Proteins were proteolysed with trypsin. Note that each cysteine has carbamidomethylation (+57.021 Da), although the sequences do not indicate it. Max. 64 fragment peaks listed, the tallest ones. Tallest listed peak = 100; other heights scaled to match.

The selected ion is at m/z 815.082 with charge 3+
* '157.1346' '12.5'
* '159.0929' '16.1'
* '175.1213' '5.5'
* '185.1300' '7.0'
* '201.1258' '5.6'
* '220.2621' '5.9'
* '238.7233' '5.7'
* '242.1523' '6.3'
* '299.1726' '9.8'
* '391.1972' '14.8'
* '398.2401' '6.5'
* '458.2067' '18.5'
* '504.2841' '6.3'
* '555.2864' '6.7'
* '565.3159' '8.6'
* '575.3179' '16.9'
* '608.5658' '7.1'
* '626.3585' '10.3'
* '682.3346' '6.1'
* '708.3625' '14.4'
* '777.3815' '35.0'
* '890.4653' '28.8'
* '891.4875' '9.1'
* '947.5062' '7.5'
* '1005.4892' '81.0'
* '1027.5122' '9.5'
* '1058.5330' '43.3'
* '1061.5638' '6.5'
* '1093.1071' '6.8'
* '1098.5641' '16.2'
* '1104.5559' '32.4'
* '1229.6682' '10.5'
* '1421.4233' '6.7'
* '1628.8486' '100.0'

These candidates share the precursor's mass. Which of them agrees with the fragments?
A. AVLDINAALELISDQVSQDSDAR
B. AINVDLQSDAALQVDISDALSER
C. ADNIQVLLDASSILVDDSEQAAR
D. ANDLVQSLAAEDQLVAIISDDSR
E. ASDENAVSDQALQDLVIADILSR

Pick B, AINVDLQSDAALQVDISDALSER.

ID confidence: 99%
Peak annotations: 175.1213 -> y1, 391.1972 -> y3, 504.2841 -> y4, 575.3179 -> y5, 777.3815 -> y7, 890.4653 -> y8, 1005.4892 -> y9, 1104.5559 -> y10, 185.1300 -> b2, 299.1726 -> b3, 398.2401 -> b4, 626.3585 -> b6, 1027.5122 -> b10, 1098.5641 -> b11, 157.1346 -> a2, 201.1258 -> internal IS, 242.1523 -> internal LQ